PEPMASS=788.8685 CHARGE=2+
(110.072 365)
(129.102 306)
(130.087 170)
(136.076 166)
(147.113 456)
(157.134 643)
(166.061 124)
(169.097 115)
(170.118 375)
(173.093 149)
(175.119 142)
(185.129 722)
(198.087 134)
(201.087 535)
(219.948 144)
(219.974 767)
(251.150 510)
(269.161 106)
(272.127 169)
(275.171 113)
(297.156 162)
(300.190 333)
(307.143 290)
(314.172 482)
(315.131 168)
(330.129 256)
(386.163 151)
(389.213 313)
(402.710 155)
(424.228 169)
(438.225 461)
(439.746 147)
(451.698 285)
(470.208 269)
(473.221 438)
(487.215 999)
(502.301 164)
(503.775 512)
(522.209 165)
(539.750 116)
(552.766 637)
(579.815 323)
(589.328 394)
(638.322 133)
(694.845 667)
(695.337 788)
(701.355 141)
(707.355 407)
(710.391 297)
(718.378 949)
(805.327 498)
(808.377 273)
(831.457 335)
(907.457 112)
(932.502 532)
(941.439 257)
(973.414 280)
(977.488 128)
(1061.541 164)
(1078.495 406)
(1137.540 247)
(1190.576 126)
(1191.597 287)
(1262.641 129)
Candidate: ADGAAIHATVAEYC[Carbamidomethyl]K
Est. probability: 0.90
PTMs: carbamidomethylation on C14 | Chemical formula: C67H105N19O23S
Ion assignments:
  147.113 y(1) +K
  307.143 y(2) +C[Carbamidomethyl]
  470.208 y(3) +Y
  941.439 y(8)
  1078.495 y(9) +H
  539.750 y(9)++
  1191.597 y(10) +I
  1262.641 y(11) +A
  315.131 b(4)
  386.163 b(5) +A
  707.355 b(8) +IHA
  907.457 b(10) +TV
  129.102 y(1)-H2O
  130.087 y(1)-NH3
  110.072 immonium H
  136.076 immonium Y
Looks chimeric with: LAEAEETIESLNQK (2+), giving b(2) 185.129, y(2) 275.171, b(3) 314.172, y(3) 389.213, y(4) 502.301, y(5) 589.328, y(7) 831.457, y(8) 932.502, y(9) 1061.541

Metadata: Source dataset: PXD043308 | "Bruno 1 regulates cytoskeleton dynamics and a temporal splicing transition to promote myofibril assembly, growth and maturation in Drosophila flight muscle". The sample originates from Drosophila melanogaster. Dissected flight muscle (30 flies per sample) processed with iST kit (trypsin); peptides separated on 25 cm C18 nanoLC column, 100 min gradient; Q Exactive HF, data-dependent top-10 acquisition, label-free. Sample conditions: material: flight muscle. Digestion was done with trypsin. Acquisition: HCD on Q Exactive HF.